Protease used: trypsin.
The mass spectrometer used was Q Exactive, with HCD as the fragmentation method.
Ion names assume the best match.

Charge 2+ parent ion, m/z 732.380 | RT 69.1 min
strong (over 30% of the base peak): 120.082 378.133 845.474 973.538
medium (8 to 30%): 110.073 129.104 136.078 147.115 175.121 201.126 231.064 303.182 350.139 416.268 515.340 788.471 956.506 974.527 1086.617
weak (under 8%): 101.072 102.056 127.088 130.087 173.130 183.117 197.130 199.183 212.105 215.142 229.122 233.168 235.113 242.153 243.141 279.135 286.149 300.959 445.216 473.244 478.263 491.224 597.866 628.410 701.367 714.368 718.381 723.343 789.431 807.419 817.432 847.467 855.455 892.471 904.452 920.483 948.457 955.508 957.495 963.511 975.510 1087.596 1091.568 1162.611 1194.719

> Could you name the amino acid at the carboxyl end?
Arginine (R).

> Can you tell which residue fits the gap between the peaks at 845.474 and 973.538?
That is a gap of 128.064, so it matches glutamine (Q) (residue mass 128.059).

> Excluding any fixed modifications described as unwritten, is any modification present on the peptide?
Yes. The peptide carries the following: carbamidomethylation on C7.

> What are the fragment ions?
m/z 175.12: y1+ +R
m/z 303.18: y2+ +Q
m/z 416.27: y3+ +L
m/z 515.34: y4+ +V
m/z 845.47: y7+ +GC(cam)I
m/z 973.54: y8+ +Q
m/z 1086.62: y9+ +I
m/z 231.06: b2+ +DD
m/z 378.13: b3+ +F
m/z 491.22: b4+ +I
m/z 286.15: y2-NH3+
m/z 956.51: y8-NH3+
m/z 350.14: a3+
m/z 242.15: IQ internal
m/z 101.07: Imm-Q
m/z 120.08: Imm-F

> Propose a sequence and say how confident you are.
DDFIQGC(cam)IVLQR (confidence 0.99)

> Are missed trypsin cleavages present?
There are none.